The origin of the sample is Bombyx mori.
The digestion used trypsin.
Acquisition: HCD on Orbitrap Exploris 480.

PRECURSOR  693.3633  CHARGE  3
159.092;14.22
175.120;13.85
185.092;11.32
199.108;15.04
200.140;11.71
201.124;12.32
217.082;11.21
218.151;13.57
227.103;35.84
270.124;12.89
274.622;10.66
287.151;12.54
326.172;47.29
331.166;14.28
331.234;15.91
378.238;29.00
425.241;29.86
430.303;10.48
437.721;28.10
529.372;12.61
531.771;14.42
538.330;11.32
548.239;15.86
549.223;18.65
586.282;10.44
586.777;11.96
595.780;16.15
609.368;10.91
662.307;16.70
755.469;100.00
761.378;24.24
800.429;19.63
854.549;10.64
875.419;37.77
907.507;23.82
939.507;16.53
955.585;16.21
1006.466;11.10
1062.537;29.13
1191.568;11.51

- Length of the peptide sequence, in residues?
  It has 19 residues.

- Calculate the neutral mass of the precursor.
  A neutral mass of 2077.068 Da follows from (m/z − 1.00728) × 3.

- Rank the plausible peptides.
  (pyro)-QWGGHLVNM(ox)TTVPEVVLAK
Posterior probability: 99%
Could also be: none close

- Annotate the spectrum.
  755.469  y7
326.172  int(VPE)
875.419  b8
227.103  int(PE)
425.241  int(VPEV)
378.238  y7²⁺
761.378  b7
549.223  b5
662.307  b6
955.585  y9
331.234  y3
199.108  int(PE-CO)
159.092  Imm-W
218.151  y2
270.124  a2
529.372  y5
201.124  y2-NH3
200.140  y2-H2O
430.303  y4

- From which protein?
  S-methyl-5'-thioadenosine phosphorylase (733102, Q1HQ82), residues 185 to 203.

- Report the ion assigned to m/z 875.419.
  m/z 875.419 corresponds to b8, i.e. the first 8 residues (QWGGHLVN), charge 1+.

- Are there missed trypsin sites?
  Missed cleavages: none.